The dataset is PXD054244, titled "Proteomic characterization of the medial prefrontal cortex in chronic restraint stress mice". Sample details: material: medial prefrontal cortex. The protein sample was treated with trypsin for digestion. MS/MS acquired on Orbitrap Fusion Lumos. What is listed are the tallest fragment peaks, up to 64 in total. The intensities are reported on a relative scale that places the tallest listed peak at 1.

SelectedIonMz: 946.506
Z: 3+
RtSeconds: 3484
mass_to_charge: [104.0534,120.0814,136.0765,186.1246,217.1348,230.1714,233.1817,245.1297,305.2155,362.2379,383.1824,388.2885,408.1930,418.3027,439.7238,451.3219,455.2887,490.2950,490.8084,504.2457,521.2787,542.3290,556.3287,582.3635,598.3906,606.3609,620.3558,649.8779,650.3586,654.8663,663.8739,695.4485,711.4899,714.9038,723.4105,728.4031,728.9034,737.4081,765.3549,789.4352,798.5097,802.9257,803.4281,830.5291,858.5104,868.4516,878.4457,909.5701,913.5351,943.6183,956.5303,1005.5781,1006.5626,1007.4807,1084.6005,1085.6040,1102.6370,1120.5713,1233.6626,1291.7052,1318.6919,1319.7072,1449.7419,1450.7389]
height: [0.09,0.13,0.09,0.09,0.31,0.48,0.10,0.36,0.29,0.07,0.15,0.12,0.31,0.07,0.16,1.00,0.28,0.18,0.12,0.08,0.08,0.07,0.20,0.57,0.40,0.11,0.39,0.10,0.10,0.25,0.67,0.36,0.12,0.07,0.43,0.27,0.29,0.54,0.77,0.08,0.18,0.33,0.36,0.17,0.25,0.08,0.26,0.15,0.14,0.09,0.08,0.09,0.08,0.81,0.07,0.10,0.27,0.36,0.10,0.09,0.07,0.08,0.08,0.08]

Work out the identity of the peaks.
104.0534 (imm. M), 120.0814 (imm. F), 136.0765 (imm. Y), 217.1348 (int(PF-CO)), 245.1297 (int(PF)), 305.2155 (whole tag), 362.2379 (b1), 408.1930 (int(PFY)), 451.3219 (y1), 455.2887 (b3++), 490.8084 (b4++), 521.2787 (int(PFYL)), 556.3287 (b5++), 582.3635 (y2), 620.3558 (b6++), 654.8663 (b7-H2O++), 663.8739 (b7++), 695.4485 (y3), 728.4031 (b8-H2O++), 728.9034 (b8-H2O++ 13C), 737.4081 (b8++), 802.9257 (b9++), 803.4281 (b9++ 13C), 858.5104 (y4), 868.4516 (b10++), 909.5701 (b3), 1005.5781 (y5), 1085.6040 (y6-NH3), 1102.6370 (y6)

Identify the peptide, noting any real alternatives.
(tmtpro)-GK(tmtpro)DAMQSFMMPFYLMK(tmtpro) (fairly high)

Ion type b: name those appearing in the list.
b1, b3, b4, b5, b6, b7, b8, b9 and b10.

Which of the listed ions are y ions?
y1, y2, y3, y4, y5 and y6.

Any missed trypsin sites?
missed=1; after K2.